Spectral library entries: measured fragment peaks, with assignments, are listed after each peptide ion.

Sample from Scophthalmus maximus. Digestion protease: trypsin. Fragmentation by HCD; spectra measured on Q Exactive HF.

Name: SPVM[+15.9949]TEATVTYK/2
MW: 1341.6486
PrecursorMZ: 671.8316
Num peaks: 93
110.071 12
115.086 4
117.724 4
129.102 32 y1-H2O
130.086 15 y1-NH3
136.076 38 immonium Y
143.118 8
147.113 40 y1
157.097 77 a2
166.086 9
169.133 25 int PV-CO
175.119 3
185.092 78 b2
197.128 14 int PV
225.973 4
247.110 9 int VM[+15.9949]
249.092 7 int M[+15.9949]T
266.151 16 b3-H2O
284.160 49 b3
292.166 5 y2-H2O
297.022 3
310.176 38 y2
339.202 4
341.682 3
344.164 14 int PVM[+15.9949]
367.197 11 b4-CH4SO
385.207 4
403.189 3
411.224 46 y3
426.469 3
431.197 32 b4
484.236 4
498.252 4 y9-CH4SO 2+
508.240 6
510.290 9 y4
517.242 5
521.246 7 y9-H2O 2+
530.255 11 y9 2+
530.749 3
532.237 9
547.785 14
570.778 5 y10-H2O 2+
571.285 5 y10-H2O 2+ M+1
574.255 4 int PVM[+15.9949]TE
579.788 15 y10 2+
580.280 5
596.313 15 y11-CH4SO 2+
611.342 15 y5
619.307 12 y11-H2O 2+
619.818 6
628.315 98 y11 2+
630.825 12
631.309 9
633.284 3
639.835 33 precursor-CH4SO 2+
643.274 5 b6-H2O
645.299 5
654.316 7
661.289 9 b6
662.825 32 precursor-H2O 2+
666.329 5
668.323 5 b7-CH4SO
682.380 34 y6
714.313 5 b7-H2O
718.359 4
732.326 15 b7
748.359 5
750.338 4
793.403 6 y7-H2O
797.350 4
811.418 35 y7
815.359 13 b8-H2O
819.422 4
833.372 8 b8
850.416 4
877.393 4
894.459 10 y8-H2O
895.448 4 y8-NH3
912.467 100 y8
914.433 12 b9-H2O
932.426 7
951.467 4
977.485 8
995.504 59 y9-CH4SO
997.471 6
1015.478 11 b10-H2O
1033.488 5 b10
1041.488 9 y9-H2O
1059.503 100 y9
1059.716 2
1094.577 26 y10-CH4SO
1140.562 4 y10-H2O
1158.570 35 y10
Confidence: 0.99

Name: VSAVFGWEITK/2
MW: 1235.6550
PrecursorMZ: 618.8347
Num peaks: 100
110.071 3
114.092 1
120.081 21 immonium F
129.102 7 y1-H2O
130.086 3 y1-NH3
131.082 2 int SA-CO
136.076 5
141.102 2
143.118 16 int AV-CO
147.112 7 y1
157.134 2
159.077 4 int SA
159.092 5 immonium W
159.113 24 a2
159.129 2
166.086 2
169.097 22 b2-H2O
171.112 7 int AV
173.129 2
175.119 3
183.149 2
185.128 2
185.166 2
187.107 22 b2
187.143 2 int IT-CO
195.112 6
198.088 2
199.182 2
201.124 3
213.124 3
215.140 2 int IT
219.148 5 int VF-CO
225.972 2
230.151 3 a3
233.165 5
240.102 2
240.134 61 b3-H2O
240.166 2
244.109 4 int GW
247.143 2 int VF
248.162 10 y2
258.145 34 b3
273.133 2
279.135 2
316.128 2 int WE
327.132 2
329.219 18 a4
357.214 8 b4
361.245 8 y3
373.149 6 int GWE
377.219 3
384.152 3
387.202 3
391.177 3 int FGW
405.213 4 int SAVF
440.734 4 y7 2+
459.254 2
486.234 2 int GWEI
490.287 10 y4
492.225 2
520.218 9 int FGWE
520.823 2
557.337 1
561.273 2
587.286 2
605.310 3
607.322 2
612.995 9
613.332 7
613.660 2
613.853 9
633.308 4
671.365 12
676.366 11 y5
690.326 2
704.379 2
727.911 3
732.367 2
733.388 50 y6
756.426 8
777.363 2
788.394 2
811.935 2
820.450 3
823.383 2
862.446 2 y7-H2O
863.967 2
880.456 100 y7
881.679 2
935.469 2
936.478 4
959.357 2
977.333 6
979.525 28 y8
992.523 2
1009.499 2
1050.561 33 y9
1119.590 2 y10-H2O
1137.594 29 y10
1139.591 2
Confidence: 0.99

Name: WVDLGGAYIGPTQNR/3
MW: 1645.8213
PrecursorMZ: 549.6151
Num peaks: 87
110.072 14
115.070 4
120.081 61
127.050 10
129.102 41
130.087 6
136.076 66 immonium Y
143.118 10
144.076 8
147.113 14
157.134 9
159.092 6 immonium W
175.119 26 y1
185.128 5
199.184 4
201.123 24
212.140 6
225.971 11
227.066 5
227.140 5
229.119 10
230.150 13
231.113 36
237.136 5
249.124 33
250.633 6 y4-H2O 2+
253.132 7
258.161 12 a2
259.109 12
271.180 5
273.122 10
288.203 14
301.117 7
304.165 7
308.164 23 y5 2+
310.178 9
327.670 7 y6-H2O 2+
330.172 6
336.677 7 y6 2+
358.773 6
359.240 41
374.134 13
414.196 8
417.221 9 y3
426.197 5
430.277 74
459.220 5
486.272 5 a4
514.266 19 b4
518.272 8 y4
519.268 5
522.787 24
543.363 21
564.309 8
570.261 6
573.311 45
588.268 8
603.264 6
610.306 6
613.330 5
615.322 45 y5
627.354 16
628.336 8
629.855 17
644.623 5
654.336 9 y6-H2O
658.396 21
672.343 100 y6
678.363 10
687.367 38
699.351 14 b7
700.363 9
716.348 11
785.432 13 y7
786.384 8
787.426 24
797.449 28
834.404 7
841.433 7
845.410 13
846.397 7
862.411 10 b8
863.431 14
913.475 5
916.474 40
926.493 7
1089.472 35
Confidence: 0.99

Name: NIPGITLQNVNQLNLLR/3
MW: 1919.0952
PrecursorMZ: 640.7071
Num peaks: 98
120.081 2
141.102 5
155.082 10 int PG
155.118 10
175.119 10 y1
183.113 10
186.124 4 int NV-CO
187.145 1 int IT-CO
200.139 100 a2
214.118 2 int NV
215.139 2 int IT
225.966 2
226.082 1
228.134 22 b2
240.170 5
242.151 1 int LQ
243.109 5 int QN
268.166 10 int IPG
272.161 1 int GIT
288.204 6 y2
305.682 2
325.187 2 b3
341.217 2 int LNL
343.195 1 int TLQ
351.202 8
356.192 2 int LQN
362.704 2
369.213 10 int PGIT
369.734 2
389.726 1
398.238 2
401.287 6 y3
412.240 2
418.737 2
435.765 1 y7 2+
454.303 3 int LNLL
456.217 1
464.286 5
482.298 9 int PGITL
495.287 1
498.305 2 y4-NH3
499.322 3
515.330 21 y4
525.309 1
533.290 4
553.645 1
556.304 2
559.319 3
578.331 1 b6-H2O
592.339 1
596.342 2 b6
597.340 3
610.355 11 int PGITLQ
628.414 17 y5
679.374 1
696.398 1
705.393 1
707.373 10
709.408 1
724.397 11
739.445 3 y6-NH3
756.473 13 y6
761.389 1
766.448 1
795.480 2
796.473 1
806.441 2
823.465 10
829.968 3
836.463 1
837.481 2 b8
838.000 1
838.479 9 y15-NH3 2+
846.992 31 y15 2+
853.490 7 y7-NH3
870.516 49 y7
880.499 2
881.492 4
920.492 1
937.514 2
951.523 2 b9
952.545 2
954.535 1
969.583 10 y8
1048.548 1
1049.570 1
1065.571 3
1066.587 4
1083.627 16 y9
1178.644 2
1194.665 3 y10-NH3
1211.686 12 y10
1214.665 1
1222.670 1
1324.771 7 y11
1405.780 1 b13
1408.808 2
1425.823 7 y12
Confidence: 0.99